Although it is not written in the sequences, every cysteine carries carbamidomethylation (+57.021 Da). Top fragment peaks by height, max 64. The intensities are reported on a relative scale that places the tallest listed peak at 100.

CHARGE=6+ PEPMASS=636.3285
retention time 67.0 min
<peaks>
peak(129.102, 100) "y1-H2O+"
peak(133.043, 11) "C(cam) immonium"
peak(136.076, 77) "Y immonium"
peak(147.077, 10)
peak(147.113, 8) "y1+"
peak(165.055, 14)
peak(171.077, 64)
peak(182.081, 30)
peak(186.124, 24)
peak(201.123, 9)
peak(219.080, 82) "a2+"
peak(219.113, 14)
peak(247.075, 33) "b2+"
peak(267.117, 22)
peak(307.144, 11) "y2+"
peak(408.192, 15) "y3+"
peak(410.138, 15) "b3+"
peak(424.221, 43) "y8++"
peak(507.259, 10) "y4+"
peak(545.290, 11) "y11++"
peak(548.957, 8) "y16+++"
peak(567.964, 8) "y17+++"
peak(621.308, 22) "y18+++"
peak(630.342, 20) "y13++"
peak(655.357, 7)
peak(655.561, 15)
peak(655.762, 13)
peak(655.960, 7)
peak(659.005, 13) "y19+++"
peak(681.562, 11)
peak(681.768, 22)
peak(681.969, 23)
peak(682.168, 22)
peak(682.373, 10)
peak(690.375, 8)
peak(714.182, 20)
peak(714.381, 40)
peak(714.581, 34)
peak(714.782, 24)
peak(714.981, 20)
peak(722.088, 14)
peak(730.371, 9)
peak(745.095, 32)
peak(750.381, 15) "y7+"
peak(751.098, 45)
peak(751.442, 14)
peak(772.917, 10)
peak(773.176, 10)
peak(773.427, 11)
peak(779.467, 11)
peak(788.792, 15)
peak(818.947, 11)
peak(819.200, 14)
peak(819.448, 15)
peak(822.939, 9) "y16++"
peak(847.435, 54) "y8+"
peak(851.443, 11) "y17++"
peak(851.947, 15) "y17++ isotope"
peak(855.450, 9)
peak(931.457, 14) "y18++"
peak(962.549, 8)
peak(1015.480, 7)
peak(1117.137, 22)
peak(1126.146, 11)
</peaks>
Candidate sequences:
  DMYMGKTTKLQLSKNVICGPCKGIGGKPGSVVTCK (confidence 90%)
Modifications: only the fixed ones; Formula: C162H278N46O49S5; Calculated monoisotopic mass: 3811.9279 Da; Mass error: -0.2 ppm; Backbone bonds with an ion: 14 of 34; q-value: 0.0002; Protein: DnaJ homolog subfamily A member 2-like (LOC113501015, A0A7E5WAV9); Location: 120-154; Taxon: Trichoplusia ni; Neutral mass: 3811.927 Da; Order not shown by the fragments: D1-M2, M4-V16, P20-K22, G23-I24, G25-K27, G29-V31

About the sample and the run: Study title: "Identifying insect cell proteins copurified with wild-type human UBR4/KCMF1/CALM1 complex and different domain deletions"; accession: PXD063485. Sampled organism(s): Trichoplusia ni. Experimental condition: strain: High Five cells; material: purified recombinant human UBR4/KCMF1/CALM1 complex with copurified insect proteins; extract: HisTrap affinity and size-exclusion purification. The protein sample was treated with Asp-N for digestion. Which instrument and fragmentation? Orbitrap Exploris 480 and HCD.